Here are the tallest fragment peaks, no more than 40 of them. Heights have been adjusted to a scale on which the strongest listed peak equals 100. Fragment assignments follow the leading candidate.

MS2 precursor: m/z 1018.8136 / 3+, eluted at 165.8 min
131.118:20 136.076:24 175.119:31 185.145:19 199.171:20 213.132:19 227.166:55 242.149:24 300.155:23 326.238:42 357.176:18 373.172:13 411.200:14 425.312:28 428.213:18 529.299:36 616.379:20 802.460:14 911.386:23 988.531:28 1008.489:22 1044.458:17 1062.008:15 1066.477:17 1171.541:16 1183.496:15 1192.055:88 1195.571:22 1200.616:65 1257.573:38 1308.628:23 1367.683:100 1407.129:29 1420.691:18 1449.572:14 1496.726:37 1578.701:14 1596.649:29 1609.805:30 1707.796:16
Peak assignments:
* 175.119 = y1+
* 242.149 = b2+
* 300.155 = int. DAL
* 357.176 = b3+
* 428.213 = b4+
* 616.379 = y6+
* 802.460 = y7+
* 988.531 = y8+
* 1044.458 = y17++
* 1192.055 = y20++
* 1200.616 = y10+
* 1257.573 = y21++
* 1578.701 = y13+
Interpretation: LQDALMPVVDHEQC(mmts)TQPDWWGSLAIR (prob. 90%)
Modified residues: methylthio (MMTS) blocking on C14
Mass error: -0.3 ppm
Backbone bonds with an ion: 12 of 25
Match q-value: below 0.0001
Protein: Chymotrypsin like elastase 3B (CELA3B, A0A8V0YWP8)
Protein's organism: Gallus gallus
Measured neutral mass: 3053.419 Da

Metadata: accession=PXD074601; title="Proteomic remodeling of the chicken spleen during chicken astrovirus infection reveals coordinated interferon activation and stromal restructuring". The biological material was derived from Gallus gallus. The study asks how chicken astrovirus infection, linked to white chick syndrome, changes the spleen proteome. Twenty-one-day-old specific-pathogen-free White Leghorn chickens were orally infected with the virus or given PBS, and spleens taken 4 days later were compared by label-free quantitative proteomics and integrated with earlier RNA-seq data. Protease used: trypsin. The mass spectrometer used for acquisition was Q Exactive.